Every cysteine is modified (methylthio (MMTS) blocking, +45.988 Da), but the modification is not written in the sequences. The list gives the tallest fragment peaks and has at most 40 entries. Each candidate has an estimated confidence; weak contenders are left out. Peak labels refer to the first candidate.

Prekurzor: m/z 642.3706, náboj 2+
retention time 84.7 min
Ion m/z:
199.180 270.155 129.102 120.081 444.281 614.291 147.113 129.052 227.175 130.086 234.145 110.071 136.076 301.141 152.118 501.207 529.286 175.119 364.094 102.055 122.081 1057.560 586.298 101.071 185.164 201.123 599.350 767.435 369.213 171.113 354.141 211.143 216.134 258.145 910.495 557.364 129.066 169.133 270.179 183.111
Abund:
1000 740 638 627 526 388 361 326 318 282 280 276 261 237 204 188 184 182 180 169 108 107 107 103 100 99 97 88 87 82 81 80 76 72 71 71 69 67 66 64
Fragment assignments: {"y1 +K": 147.113, "y2 +S": 234.145, "y4 +PL": 444.281, "y5 +L": 557.364, "y8 +SEH": 910.495, "y9 +F": 1057.560, "y9^2": 529.286, "b2 +II": 227.175, "y1-18": 129.102, "y1-17": 130.086, "y2-18": 216.134, "y5-18^2": 270.179, "a2": 199.180, "int LS-18": 183.111, "int LS": 201.123, "int LP": 211.143, "int SEH": 354.141, "int FSEH": 501.207, "Imm-E": 102.055, "Imm-H": 110.071, "Imm-F": 120.081}
Peptide: IIFSEHLPLSK (0.99)
PTMs: none | Monoisotopic mass: 1282.7285 Da | Precursor mass error: -1.5 ppm | Explained intensity: 61% | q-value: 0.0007 | Organism: Homo sapiens | Observed mass: 1282.727 Da | Order not fixed by the main ion series: S4-H6, P8-L9

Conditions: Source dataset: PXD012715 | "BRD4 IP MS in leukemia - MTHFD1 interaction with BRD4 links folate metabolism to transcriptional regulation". The sample under study is from Homo sapiens. The sample: material: nuclear extract of leukemia cells; extract: BRD4 immunopurification, on-bead digest. Enzyme used for proteolysis: trypsin. Spectra were acquired by HCD fragmentation; the instrument was Q Exactive.